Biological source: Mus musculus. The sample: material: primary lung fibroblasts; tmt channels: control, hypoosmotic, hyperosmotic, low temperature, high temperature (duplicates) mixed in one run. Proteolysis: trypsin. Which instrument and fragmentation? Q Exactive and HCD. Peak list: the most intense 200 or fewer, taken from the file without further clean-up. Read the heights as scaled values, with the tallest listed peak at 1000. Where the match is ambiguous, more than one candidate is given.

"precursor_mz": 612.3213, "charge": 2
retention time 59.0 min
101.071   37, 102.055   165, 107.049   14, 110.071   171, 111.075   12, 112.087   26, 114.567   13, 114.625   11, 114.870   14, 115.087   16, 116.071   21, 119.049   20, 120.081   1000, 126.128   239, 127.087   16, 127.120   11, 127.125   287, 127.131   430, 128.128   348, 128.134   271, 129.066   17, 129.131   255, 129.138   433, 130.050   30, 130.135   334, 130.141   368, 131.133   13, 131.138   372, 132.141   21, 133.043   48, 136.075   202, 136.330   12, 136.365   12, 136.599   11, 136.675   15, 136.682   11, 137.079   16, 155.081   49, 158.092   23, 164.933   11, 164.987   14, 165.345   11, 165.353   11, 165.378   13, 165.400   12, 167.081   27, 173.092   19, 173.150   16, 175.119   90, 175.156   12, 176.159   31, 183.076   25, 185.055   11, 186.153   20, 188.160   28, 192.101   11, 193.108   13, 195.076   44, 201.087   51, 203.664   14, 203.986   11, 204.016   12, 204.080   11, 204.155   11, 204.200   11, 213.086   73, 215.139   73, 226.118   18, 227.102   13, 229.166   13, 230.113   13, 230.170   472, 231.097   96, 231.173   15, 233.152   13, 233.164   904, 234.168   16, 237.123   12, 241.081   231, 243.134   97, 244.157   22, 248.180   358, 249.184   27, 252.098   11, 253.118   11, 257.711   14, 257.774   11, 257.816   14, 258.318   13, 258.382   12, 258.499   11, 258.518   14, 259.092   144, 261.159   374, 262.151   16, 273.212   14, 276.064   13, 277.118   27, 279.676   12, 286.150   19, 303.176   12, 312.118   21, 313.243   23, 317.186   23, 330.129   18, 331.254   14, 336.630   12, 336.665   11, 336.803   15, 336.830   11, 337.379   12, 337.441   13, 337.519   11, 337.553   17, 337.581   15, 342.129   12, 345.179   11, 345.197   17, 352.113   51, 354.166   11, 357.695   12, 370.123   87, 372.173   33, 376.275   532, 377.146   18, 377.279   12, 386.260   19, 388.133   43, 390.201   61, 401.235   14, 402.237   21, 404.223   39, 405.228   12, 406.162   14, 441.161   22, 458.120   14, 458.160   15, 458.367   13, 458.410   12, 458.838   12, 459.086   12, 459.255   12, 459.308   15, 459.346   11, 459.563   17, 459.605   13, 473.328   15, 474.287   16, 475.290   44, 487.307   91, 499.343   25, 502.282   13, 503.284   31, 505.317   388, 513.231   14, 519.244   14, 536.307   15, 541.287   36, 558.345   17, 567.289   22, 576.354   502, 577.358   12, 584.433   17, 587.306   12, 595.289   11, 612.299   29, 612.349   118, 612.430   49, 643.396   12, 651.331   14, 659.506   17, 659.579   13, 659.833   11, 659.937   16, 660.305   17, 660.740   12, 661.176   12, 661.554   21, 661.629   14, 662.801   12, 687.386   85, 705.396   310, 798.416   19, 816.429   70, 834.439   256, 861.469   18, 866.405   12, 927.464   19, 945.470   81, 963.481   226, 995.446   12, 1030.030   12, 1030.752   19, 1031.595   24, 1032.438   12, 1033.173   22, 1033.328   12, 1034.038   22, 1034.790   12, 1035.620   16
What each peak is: immonium E at 102.055, immonium F at 120.081, reporter ion at 126.128, reporter ion at 127.120, reporter ion at 127.125, reporter ion at 127.131, reporter ion at 128.128, reporter ion at 128.134, reporter ion at 129.131, reporter ion at 129.138, reporter ion at 130.135, reporter ion at 130.141, reporter ion at 131.133, reporter ion at 131.138, reporter ion 13C at 132.141, int. EA-CO at 173.092, int. EA-H2O at 183.076, int. EA at 201.087, int. LE-CO at 215.139, tag ion at 230.170, int. EE-CO at 231.097, tag ion 13C at 231.173, a2 at 233.164, a2 13C at 234.168, int. EE-H2O at 241.081, int. LE at 243.134, int. EE at 259.092, b2 at 261.159, int. EEA-H2O at 312.118, int. EEA at 330.129, int. LEE-H2O at 354.166, int. EEE-H2O at 370.123, int. LEE at 372.173, y1 at 376.275, y1 13C at 377.279, int. EEE at 388.133, b3 at 390.201, y2-H2O at 487.307, y2 at 505.317, b4 at 519.244, y3-H2O at 558.345, y3 at 576.354, y3 13C at 577.358, y4-H2O at 687.386, y4 at 705.396, y5-H2O at 816.429, y5 at 834.439, y6-H2O at 945.470, y6 at 963.481
Possible peptides:
1. FLEEEAEK(+229.16) (confidence 99%)
Mods: a TMT 6/10/11-plex tag on K8; Monoisotopic mass: 1222.6284 Da; Mass error: -0.3 ppm; Matched intensity: 74%; Taxon: Mus musculus; Observed mass: 1222.628 Da